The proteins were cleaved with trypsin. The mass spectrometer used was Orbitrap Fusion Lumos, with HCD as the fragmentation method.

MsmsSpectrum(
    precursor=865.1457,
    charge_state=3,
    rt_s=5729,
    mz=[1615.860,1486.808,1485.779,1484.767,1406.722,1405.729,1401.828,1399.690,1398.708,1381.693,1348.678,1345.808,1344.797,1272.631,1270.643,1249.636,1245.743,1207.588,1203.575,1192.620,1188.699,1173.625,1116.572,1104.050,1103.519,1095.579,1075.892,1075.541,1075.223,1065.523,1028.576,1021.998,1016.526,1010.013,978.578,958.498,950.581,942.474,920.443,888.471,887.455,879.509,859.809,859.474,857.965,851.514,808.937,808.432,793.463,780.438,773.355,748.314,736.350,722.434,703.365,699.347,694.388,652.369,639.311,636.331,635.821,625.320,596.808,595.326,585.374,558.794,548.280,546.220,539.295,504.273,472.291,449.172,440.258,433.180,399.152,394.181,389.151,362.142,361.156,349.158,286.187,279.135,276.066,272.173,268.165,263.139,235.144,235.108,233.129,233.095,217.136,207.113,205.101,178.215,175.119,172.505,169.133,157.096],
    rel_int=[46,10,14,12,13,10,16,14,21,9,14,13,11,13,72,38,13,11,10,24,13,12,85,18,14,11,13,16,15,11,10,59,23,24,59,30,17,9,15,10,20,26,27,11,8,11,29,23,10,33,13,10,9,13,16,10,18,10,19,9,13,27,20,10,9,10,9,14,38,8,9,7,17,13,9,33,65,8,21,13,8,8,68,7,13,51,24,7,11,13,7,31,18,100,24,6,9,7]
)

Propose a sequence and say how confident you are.
1. RLPGDIQVVPIGVGPHANVQELER (99%)

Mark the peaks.
175.119 y1 +R | 887.455 y7 | 958.498 y8 +A | 548.280 y9^2 +H | 1192.620 y10 +P | 596.808 y10^2 | 1249.636 y11 +G | 625.320 y11^2 | 1405.729 y13 +GV | 703.365 y13^2 | 1615.860 y15 +PI | 808.432 y15^2 | 857.965 y16^2 +V | 539.295 b5 | 652.369 b6 +I | 780.438 b7 +Q | 879.509 b8 +V | 440.258 b8^2 | 978.578 b9 +V | 1188.699 b11 +PI | 1245.743 b12 +G | 1344.797 b13 +V | 1401.828 b14 +G | 851.514 a8 | 950.581 a9 | 859.474 precursor-NH3^3 | 268.165 int LPG | 808.937 y15^2 13C | 859.809 precursor-NH3^3 13C | 1345.808 b13 13C | 1406.722 y13 13C

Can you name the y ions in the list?
y1, y7, y8, y9, y10, y11, y13, y15 and y16.

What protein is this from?
von Willebrand factor (VWF, A0A1D5R0L5), residues 1744 to 1767.